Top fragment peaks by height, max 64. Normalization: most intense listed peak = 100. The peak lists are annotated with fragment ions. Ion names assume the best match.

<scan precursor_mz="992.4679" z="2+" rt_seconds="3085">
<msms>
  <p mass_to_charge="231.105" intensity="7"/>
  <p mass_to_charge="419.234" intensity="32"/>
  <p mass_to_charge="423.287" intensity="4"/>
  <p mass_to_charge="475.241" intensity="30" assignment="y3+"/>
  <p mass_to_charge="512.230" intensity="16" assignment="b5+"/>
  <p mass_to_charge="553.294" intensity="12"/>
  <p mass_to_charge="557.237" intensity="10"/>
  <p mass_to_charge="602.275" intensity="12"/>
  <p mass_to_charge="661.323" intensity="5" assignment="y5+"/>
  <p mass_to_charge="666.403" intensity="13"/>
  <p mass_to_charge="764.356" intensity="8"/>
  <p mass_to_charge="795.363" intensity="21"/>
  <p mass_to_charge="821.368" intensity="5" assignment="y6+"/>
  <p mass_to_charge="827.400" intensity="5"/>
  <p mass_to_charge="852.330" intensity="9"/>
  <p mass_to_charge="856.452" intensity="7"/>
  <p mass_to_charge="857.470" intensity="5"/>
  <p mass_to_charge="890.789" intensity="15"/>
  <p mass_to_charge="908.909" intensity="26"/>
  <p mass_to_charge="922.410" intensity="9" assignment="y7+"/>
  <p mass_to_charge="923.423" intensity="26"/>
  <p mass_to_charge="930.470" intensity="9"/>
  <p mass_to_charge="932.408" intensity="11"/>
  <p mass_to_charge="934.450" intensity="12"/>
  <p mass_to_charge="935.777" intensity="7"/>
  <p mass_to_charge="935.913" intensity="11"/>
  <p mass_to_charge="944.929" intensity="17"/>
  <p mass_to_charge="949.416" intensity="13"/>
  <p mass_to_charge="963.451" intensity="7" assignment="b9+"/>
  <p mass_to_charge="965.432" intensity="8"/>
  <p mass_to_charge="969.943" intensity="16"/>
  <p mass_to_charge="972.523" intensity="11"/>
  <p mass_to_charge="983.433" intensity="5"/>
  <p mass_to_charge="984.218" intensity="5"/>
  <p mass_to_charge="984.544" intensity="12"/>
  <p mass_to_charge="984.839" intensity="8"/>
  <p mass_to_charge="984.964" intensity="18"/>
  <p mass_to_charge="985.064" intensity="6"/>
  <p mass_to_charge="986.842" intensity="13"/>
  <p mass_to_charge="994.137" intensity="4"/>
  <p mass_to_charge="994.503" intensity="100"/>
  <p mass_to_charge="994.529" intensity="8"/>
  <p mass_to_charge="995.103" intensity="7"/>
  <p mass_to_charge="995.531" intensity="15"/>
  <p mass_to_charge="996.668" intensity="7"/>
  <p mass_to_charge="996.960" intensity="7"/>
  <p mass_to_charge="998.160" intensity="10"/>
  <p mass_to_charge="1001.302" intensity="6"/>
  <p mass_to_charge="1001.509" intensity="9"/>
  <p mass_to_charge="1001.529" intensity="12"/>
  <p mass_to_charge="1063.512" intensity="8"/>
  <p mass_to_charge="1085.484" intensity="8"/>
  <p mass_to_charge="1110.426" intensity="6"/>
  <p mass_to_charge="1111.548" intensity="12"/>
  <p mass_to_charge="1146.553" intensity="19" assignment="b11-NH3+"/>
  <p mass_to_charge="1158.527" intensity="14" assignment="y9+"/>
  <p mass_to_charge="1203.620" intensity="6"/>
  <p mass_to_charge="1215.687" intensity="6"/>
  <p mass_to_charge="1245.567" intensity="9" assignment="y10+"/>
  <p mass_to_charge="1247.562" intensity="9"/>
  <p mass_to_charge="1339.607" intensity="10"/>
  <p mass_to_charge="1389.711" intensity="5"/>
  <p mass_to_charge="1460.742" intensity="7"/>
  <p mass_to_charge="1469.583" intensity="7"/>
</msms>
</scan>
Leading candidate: PALDDLNSHVTC(cam)SVYHR
Probability: 85%
Other candidates: -
Modified residues: carbamidomethylation on C12 | Molecular formula: C84H130N26O28S | Theoretical neutral mass: 1982.9269 Da | Intensity explained: 15% | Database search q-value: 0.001 | Cleavage: one end was not made by the enzyme

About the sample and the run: Recorded for this sample: organism: Macaca fascicularis; material: sperm. Digestion enzyme: trypsin. The peptides were measured on timsTOF Pro.